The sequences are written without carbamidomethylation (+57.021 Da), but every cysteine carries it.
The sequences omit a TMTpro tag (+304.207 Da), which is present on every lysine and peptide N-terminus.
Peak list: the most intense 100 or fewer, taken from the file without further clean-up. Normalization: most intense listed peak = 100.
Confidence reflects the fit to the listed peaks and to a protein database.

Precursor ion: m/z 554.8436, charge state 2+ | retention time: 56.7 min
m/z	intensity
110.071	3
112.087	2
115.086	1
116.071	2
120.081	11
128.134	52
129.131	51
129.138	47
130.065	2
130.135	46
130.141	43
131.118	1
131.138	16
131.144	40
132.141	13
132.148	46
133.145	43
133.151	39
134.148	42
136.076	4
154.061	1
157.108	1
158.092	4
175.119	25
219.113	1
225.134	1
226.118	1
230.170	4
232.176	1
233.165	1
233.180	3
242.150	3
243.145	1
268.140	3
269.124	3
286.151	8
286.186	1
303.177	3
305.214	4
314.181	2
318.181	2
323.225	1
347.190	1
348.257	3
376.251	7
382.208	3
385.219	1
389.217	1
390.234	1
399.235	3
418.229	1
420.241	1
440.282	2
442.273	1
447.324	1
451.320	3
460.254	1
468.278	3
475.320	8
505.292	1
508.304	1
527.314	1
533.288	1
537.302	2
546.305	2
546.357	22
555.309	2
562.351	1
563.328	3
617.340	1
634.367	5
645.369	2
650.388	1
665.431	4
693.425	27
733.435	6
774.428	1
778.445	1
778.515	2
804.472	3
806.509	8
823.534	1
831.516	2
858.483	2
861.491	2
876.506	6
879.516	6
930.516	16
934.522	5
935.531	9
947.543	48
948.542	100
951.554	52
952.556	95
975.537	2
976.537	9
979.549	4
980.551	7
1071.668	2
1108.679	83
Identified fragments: 112.09 immonium R-NH3; 120.08 immonium F; 128.13 tag reporter; 129.13 tag reporter; 129.14 tag reporter; 130.14 tag reporter; 130.14 tag reporter; 131.14 tag reporter; 131.14 tag reporter; 132.14 tag reporter; 132.15 tag reporter; 133.15 tag reporter; 133.15 tag reporter; 134.15 tag reporter; 157.11 y1-H2O; 158.09 y1-NH3; 175.12 y1; 286.15 y2-NH3; 303.18 y2; 305.21 intact tag; 318.18 int VAF; 348.26 a1; 376.25 b1; 389.22 int FLQ; 399.24 y3-NH3; 447.32 a2; 460.25 int AFLQ; 475.32 b2; 546.31 y4-NH3; 546.36 b3; 563.33 y4; 617.34 y5-NH3; 634.37 y5; 665.43 a4; 693.43 b4; 733.44 y6; 778.52 a5; 806.51 b5; 1108.68 p
Putative peptide: AVAFLQR (highly likely)
Elemental formula: C45[13C]7H86N12[15N]2O12; Matched intensity: 62%; Order not fixed by the main ion series: none

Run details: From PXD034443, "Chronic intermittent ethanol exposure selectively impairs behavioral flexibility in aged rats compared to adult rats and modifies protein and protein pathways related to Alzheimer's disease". Source organism: Rattus norvegicus. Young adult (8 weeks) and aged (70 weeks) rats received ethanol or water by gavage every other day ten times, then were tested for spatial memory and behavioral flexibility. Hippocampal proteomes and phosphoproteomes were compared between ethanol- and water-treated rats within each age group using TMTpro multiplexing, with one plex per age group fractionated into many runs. Recorded for this sample: material: hippocampus; time: aged (70 weeks old at start); tmt mix: ethanol gavage and water gavage rats; fraction: 15. The digesting enzyme was trypsin. The peptides were measured on Q Exactive HF.